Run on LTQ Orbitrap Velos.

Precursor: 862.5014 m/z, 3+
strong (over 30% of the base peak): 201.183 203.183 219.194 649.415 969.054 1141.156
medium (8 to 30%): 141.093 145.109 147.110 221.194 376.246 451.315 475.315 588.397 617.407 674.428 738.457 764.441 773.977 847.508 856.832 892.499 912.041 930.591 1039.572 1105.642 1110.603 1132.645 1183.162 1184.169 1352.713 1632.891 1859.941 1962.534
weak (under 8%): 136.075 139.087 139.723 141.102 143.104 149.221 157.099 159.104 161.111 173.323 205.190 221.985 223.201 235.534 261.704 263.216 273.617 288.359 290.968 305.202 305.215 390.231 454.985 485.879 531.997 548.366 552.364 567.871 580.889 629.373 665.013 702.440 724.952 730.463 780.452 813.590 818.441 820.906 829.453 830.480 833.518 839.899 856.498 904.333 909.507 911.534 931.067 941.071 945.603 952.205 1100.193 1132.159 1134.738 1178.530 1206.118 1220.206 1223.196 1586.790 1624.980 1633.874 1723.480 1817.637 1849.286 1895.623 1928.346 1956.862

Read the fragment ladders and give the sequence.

Charge 3+ and m/z 862.5014 put the neutral mass of the precursor at 2584.482 Da.

Here is the y series, read from the C-terminus and starting from water plus a proton (19.018):
y1 451.315: +432.297 = K(+304.21)
y2 552.364: +101.049 = T
y3 649.415: +97.051 = P
y4 764.441: +115.026 = D
y5 892.499: +128.058 = Q
y6 1039.572: +147.073 = F
y7 1110.603: +71.031 = A
y9 1352.713: +242.110 = a gap that could be E + L/I, or N + Q
From: last y ion; to: whole peptide (MH+); difference: 1232.78 = a gap (residues unknown)

The b ladder begins at 1.007 (a proton) and is read from the N-terminus:
b1 376.246: +375.239 = A with the terminal +304.21
b2 475.315: +99.069 = V
b3 588.397: +113.082 = L/I
b4 702.440: +114.043 = N
b5 1134.738: +432.298 = K(+304.21)

The complement of y 1352.713 lies 99.05 from b 1134.738: V

Reading, N- to C-terminus: (itraq8)-AVLNK(itraq8)V<gap 242.110>AFQDPTK(itraq8) (unresolved stretches are given as masses). L = Leu or Ile.

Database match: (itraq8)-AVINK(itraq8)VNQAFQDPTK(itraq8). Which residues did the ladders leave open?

242.110: NQ, 242.102 by calculation
Calculated mass 2584.510 Da; observed 2584.482 Da.

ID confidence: 0.99
Ion assignments: {"y_1": 451.315, "y_2": 552.364, "y_3": 649.415, "y_4": 764.441, "y_5": 892.499, "y_6": 1039.572, "y_7": 1110.603, "y_9": 1352.713, "y_14²⁺": 1105.642, "b_1": 376.246, "b_2": 475.315, "b_3": 588.397, "b_4": 702.440, "b_5": 1134.738, "b_5²⁺": 567.871, "b_6²⁺": 617.407, "b_7²⁺": 674.428, "b_8²⁺": 738.457, "b_9²⁺": 773.977, "b_10²⁺": 847.508, "b_11²⁺": 911.534, "b_12²⁺": 969.054, "precursor-H2O³⁺": 856.498, "precursor-NH3³⁺": 856.832, "cleaved tag": 305.215, "b_11²⁺ M+1": 912.041}